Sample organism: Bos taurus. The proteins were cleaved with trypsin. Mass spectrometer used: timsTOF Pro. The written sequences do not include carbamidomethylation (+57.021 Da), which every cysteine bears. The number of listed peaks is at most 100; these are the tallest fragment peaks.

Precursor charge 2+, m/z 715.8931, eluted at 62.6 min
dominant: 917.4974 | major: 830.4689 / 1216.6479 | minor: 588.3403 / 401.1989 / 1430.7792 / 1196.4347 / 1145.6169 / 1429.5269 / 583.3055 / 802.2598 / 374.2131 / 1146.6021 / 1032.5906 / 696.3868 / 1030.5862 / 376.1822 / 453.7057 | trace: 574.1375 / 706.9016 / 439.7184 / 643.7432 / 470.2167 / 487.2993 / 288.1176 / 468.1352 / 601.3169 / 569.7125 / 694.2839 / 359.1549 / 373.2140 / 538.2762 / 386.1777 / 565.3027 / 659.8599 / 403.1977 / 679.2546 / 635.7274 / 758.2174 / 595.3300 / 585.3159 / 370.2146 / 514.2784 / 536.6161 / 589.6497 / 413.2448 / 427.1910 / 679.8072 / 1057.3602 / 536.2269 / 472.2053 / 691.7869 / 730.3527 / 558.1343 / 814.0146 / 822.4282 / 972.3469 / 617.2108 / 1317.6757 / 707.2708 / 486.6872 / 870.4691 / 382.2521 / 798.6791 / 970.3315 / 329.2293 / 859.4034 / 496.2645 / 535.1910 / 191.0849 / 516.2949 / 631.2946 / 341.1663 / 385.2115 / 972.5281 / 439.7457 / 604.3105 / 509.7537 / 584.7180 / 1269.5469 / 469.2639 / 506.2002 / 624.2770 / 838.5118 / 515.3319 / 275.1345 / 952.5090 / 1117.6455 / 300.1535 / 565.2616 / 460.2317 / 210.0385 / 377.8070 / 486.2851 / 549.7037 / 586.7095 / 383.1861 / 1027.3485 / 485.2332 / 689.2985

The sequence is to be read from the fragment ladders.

For precursor m/z 715.8931 and charge 2+: neutral mass 1429.772 Da.

The y-ion series, read from the C-terminus, with a start of 19.018 (water plus a proton):
y(n) 374.2131: +355.1953 = a gap, left open
y(n) 487.2993: +113.0862 = L/I
y(n) 588.3403: +101.0410 = T
y(n) 830.4689: +242.1286 = a mass that would fit E + L/I, or K + N
y(n) 917.4974: +87.0285 = S
y(n) 1030.5862: +113.0888 = L/I
y(n) 1145.6169: +115.0307 = D
y(n) 1216.6479: +71.0310 = A
y(n) 1317.6757: +101.0278 = T
Mass difference, last y ion to MH+: 113.10 = L/I

Beginning at a proton (1.007), read the b ions from the N-terminus:
b(n) 401.1989: +400.1916 = a gap, left open
b(n) 514.2784: +113.0795 = L/I
b(n) 601.3169: +87.0385 = S

What the steps support is LTADLS{242.1286}TL{355.1953}; they leave the rest open. L = Leu or Ile.

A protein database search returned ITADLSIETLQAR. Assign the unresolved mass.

IE weighs 242.127, for the gap of 242.1286.
QAR weighs 355.197, for the gap of 355.1953.
Its calculated mass is 1429.778 Da, and the precursor gives 1429.772.

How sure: very strong, 99%
What each peak is:
  374.2131 y3
  487.2993 y4
  588.3403 y5
  830.4689 y7
  917.4974 y8
  1030.5862 y9
  1145.6169 y10
  1216.6479 y11
  1317.6757 y12
  401.1989 b4
  514.2784 b5
  601.3169 b6
  383.1861 b4-H2O
  583.3055 b6-H2O
  696.3868 b7-H2O
  706.9016 prec-H2O 2+
  1430.7792 prec
  288.1176 internal-TAD
  300.1535 internal-ADL